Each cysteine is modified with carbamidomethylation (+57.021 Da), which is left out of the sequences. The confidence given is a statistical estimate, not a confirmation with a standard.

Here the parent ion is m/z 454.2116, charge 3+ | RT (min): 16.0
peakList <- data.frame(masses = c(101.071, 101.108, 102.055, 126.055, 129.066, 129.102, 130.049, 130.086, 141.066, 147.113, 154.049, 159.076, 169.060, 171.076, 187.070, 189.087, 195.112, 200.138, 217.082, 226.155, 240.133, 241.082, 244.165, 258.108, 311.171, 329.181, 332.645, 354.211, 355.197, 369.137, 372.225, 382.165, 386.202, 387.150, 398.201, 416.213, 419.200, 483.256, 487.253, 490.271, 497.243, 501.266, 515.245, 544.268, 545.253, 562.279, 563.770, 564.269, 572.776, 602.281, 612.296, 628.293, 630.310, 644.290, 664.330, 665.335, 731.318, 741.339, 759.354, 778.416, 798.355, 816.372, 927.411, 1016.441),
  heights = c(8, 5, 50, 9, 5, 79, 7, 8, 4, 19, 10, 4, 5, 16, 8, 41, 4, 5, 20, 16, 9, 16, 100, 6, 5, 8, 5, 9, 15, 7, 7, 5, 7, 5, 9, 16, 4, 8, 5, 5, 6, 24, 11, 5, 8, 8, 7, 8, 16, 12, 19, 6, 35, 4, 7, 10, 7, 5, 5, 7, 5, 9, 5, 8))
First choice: SEKAEGEEEQPK
Conf.: 99%
Next best: -
Elemental formula: C55H89N15O25; Calculated mass: 1359.6154 Da; Explained intensity: 79%; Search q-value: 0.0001; Taxon: Mus musculus; Observed mass: 1359.613 Da; Order not shown by the fragments: S1-E2
Interpreted peaks: y2 (244.165), y1-H2O (129.102), imm(E) (102.055), a2 (189.087), y5 (630.310), y4 (501.266), b2 (217.082), y1 (147.113), y5-H2O (612.296), y10^2+ (572.776), b4 (416.213), y2-H2O (226.155), y3-NH3 (355.197), b6 (602.281), y7 (816.372), y3-H2O (354.211), b4-H2O (398.201), y4-H2O (483.256), b5 (545.253), internal-EKA (329.181), y10-NH3^2+ (564.269), y1-NH3 (130.086), imm(Q) (101.071), y9 (1016.441), internal-EG (187.070), internal-KAEG (386.202), y3 (372.225), y10-H2O^2+ (563.770), b7 (731.318), internal-EQ (258.108), y11-H2O^2+ (628.293), y6-H2O (741.339), internal-EKA-H2O (311.171), internal-EEQ (387.150), y7-H2O (798.355), internal-EG-H2O (169.060), imm(K) (101.108), internal-KA (200.138), y8-H2O (927.411), y6 (759.354), internal-EG-CO (159.076)

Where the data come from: Organism: Mus musculus. Protease for the digest: trypsin.